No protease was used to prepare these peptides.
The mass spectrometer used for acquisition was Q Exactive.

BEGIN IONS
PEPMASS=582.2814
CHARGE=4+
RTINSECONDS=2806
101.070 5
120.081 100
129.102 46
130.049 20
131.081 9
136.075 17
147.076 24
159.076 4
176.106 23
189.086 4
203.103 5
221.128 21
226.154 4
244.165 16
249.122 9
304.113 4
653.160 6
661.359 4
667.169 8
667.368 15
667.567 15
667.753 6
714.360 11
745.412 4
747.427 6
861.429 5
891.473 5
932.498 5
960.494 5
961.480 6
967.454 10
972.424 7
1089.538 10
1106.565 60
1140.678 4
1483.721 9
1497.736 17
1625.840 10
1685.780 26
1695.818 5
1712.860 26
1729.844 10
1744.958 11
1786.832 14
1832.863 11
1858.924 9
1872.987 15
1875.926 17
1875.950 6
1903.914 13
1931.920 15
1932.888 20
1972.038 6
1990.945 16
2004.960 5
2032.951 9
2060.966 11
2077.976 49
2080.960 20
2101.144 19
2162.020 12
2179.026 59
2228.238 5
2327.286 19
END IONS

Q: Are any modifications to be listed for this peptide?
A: No modifications to list.

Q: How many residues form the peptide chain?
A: 19 residues.

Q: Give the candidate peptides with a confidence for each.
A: {"FTSDYSKYLDSRRAQDFVQ": 0.99}

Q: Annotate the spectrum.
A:
101.07	imm(Q)
120.08	imm(F)
130.05	y(1)-NH3
136.08	imm(Y)
147.08	y(1)
189.09	internal-TS
221.13	a(2)
249.12	b(2)
304.11	internal-TSD
967.45	b(16)++
1089.54	y(9)-NH3
1106.57	y(9)
1497.74	y(12)
1625.84	y(13)
1712.86	y(14)
1875.93	y(15)
1990.95	y(16)
2060.97	y(17)-NH3
2077.98	y(17)
2080.96	b(17)
2162.02	b(18)-H2O
2179.03	y(18)

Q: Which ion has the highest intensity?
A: Peak at m/z 120.081, assigned imm(F): the immonium ion of phenylalanine.

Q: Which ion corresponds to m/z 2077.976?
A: It is y(17) at m/z 2077.976: the last 17 residues (SDYSKYLDSRRAQDFVQ), charge 1+.